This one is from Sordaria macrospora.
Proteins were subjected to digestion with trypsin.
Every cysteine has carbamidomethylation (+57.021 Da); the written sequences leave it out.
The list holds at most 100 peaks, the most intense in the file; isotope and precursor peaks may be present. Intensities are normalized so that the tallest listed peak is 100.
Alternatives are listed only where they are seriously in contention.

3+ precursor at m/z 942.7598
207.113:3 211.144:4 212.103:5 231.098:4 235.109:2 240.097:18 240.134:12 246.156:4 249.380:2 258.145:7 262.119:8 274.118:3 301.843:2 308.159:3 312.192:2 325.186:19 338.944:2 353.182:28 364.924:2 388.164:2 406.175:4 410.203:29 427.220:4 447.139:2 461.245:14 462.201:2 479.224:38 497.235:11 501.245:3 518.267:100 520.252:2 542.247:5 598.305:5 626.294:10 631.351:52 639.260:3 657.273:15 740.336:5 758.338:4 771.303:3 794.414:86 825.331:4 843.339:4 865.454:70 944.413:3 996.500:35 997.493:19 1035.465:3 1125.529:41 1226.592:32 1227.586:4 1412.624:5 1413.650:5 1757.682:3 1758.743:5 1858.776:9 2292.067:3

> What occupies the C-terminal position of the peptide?
Arginine, R.

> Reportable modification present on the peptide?
Yes. Reportable: cyclisation to pyroglutamate on the N-terminus.

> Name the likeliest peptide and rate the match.
- [Gln->pyro-Glu]-QQIGSFNPLTDDDWTEMAYIGNTAR, 0.99

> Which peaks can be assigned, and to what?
{"246.156": "y2", "461.245": "y4", "518.267": "y5", "631.351": "y6", "794.414": "y7", "865.454": "y8", "996.500": "y9", "1125.529": "y10", "1226.592": "y11", "1858.776": "y16", "240.097": "b2", "353.182": "b3", "410.203": "b4", "497.235": "b5", "758.338": "b7", "501.245": "y5-NH3", "479.224": "b5-H2O", "626.294": "b6-H2O", "740.336": "b7-H2O", "212.103": "a2", "325.186": "a3", "207.113": "int. SF-CO", "211.144": "int. PL", "231.098": "int. TE", "235.109": "int. SF", "240.134": "int. IGS-H2O", "258.145": "int. IGS", "262.119": "int. FN", "312.192": "int. PLT", "406.175": "int. GSFN", "427.220": "int. PLTD", "447.139": "int. TDDD", "542.247": "int. PLTDD", "657.273": "int. PLTDDD", "1227.586": "y11 iso1"}